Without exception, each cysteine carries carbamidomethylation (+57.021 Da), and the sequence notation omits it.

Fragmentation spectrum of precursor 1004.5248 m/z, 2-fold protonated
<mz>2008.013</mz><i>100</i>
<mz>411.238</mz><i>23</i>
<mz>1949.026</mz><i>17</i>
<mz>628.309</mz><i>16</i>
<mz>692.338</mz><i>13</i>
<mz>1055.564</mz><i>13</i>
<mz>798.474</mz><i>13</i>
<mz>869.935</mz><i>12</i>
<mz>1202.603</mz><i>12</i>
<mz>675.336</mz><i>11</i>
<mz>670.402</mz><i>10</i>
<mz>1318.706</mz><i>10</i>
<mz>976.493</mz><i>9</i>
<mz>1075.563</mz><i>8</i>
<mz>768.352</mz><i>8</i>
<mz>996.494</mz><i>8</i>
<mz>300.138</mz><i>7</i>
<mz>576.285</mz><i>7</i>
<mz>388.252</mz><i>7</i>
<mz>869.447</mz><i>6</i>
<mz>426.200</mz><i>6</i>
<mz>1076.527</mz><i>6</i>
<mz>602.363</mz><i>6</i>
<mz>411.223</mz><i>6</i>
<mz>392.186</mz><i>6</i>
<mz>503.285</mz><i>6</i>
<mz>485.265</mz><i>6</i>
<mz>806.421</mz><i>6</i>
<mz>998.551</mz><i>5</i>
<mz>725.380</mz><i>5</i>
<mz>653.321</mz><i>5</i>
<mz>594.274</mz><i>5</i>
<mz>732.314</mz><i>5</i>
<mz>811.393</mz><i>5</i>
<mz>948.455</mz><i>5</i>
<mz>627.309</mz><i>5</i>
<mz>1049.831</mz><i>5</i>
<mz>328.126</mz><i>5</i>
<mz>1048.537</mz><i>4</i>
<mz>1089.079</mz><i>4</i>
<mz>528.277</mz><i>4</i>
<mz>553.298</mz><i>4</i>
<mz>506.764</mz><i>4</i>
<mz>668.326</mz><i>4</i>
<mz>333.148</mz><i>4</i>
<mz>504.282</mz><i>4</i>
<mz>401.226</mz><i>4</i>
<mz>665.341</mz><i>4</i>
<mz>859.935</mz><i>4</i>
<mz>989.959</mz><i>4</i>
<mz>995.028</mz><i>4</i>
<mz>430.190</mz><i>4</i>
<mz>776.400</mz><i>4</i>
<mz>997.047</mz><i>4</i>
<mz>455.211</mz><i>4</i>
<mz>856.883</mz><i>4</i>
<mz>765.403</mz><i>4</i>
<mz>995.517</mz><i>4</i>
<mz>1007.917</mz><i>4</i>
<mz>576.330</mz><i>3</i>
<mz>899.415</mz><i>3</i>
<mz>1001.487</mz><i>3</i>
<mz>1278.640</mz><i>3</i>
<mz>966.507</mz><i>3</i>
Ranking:
#1 TTLYDVLM[Oxidation]GEAPVVDAAVK | good
Modifications: oxidation on M8
Elemental formula: C89H146N20O30S
Theoretical neutral mass: 2007.0234 Da
Matched intensity: 39%
Organism: Caulobacter vibrioides
Peak identities: 2008.013 precursor, 1055.564 y11, 798.474 y8, 1202.603 y12, 675.336 b6-18, 388.252 y4, 602.363 y6, 503.285 y5, 485.265 y5-18, 806.421 b7, 998.551 y10, 594.274 b5, 765.403 y15(2+), 995.517 precursor-18(2+)

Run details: Sample organism: Caulobacter vibrioides NA1000. Recorded for this sample: strain: NA1000; material: whole cells. The protease used was trypsin. Spectra from timsTOF Pro.